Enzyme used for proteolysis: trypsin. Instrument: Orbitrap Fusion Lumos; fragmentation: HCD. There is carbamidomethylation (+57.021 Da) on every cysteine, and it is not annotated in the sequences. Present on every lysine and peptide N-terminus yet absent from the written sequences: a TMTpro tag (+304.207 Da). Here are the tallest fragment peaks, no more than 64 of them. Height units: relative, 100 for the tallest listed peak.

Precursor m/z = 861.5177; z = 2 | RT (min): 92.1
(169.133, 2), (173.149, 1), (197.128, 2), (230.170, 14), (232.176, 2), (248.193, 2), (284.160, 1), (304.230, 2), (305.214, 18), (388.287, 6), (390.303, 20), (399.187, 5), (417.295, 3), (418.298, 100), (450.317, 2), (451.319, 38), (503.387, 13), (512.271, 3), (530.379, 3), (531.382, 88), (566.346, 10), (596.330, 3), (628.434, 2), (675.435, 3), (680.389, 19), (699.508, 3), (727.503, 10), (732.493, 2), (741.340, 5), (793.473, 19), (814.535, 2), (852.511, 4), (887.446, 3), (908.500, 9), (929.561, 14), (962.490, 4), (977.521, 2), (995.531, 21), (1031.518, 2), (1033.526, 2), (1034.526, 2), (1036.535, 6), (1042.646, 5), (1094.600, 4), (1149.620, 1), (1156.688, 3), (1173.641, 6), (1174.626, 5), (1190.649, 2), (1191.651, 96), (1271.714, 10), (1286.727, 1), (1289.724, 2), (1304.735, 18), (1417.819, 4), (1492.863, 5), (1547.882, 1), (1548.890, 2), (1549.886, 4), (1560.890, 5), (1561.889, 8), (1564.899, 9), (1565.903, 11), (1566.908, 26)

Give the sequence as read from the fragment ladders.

In neutral form, the 2+ precursor at m/z 861.5177 has a mass of 1721.021 Da.

In the y series, reading runs from the C-terminus and begins at water plus a proton (19.018):
y1 451.319: +432.301 = K(+304.21)
y2 566.346: +115.027 = D
y3 680.389: +114.043 = N
y4 793.473: +113.084 = L/I
y5 908.500: +115.027 = D
y6 995.531: +87.031 = S
y7 1094.600: +99.069 = V
y8 1191.651: +97.051 = P
y9 1304.735: +113.084 = L/I
End of the y ladder to MH+: 417.29 = L/I with the terminal +304.21

b ladder, read from the N-terminal end, beginning with a proton (1.007):
b1 418.298: +417.291 = L/I with the terminal +304.21
b2 531.382: +113.084 = L/I
b3 628.434: +97.052 = P
b4 727.503: +99.069 = V
b5 814.535: +87.032 = S
b6 929.561: +115.026 = D
b7 1042.646: +113.085 = L/I
b8 1156.688: +114.042 = N
b9 1271.714: +115.026 = D
Delta (MH+ - H2O - last b): 432.30 = K(+304.21)

We match the spectrum to LIPVSDINDK, calculated mass 1721.022 Da. The mass differences alone cannot distinguish L from I.

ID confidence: confident, 99%
Fragment matches: {"y1": 451.319, "y2": 566.346, "y3": 680.389, "y4": 793.473, "y5": 908.500, "y6": 995.531, "y7": 1094.600, "y8": 1191.651, "y8++": 596.330, "y9": 1304.735, "b1": 418.298, "b2": 531.382, "b3": 628.434, "b4": 727.503, "b5": 814.535, "b6": 929.561, "b7": 1042.646, "b8": 1156.688, "b9": 1271.714, "y6-H2O": 977.521, "y8-H2O": 1173.641, "y8-NH3": 1174.626, "y9-H2O": 1286.727, "a1": 390.303, "a2": 503.387, "a4": 699.508, "parent-H2O++": 852.511, "PV-CO internal": 169.133, "PV internal": 197.128, "PVS internal": 284.160, "PVSD internal": 399.187, "PVSDI internal": 512.271, "cleaved tag": 305.214}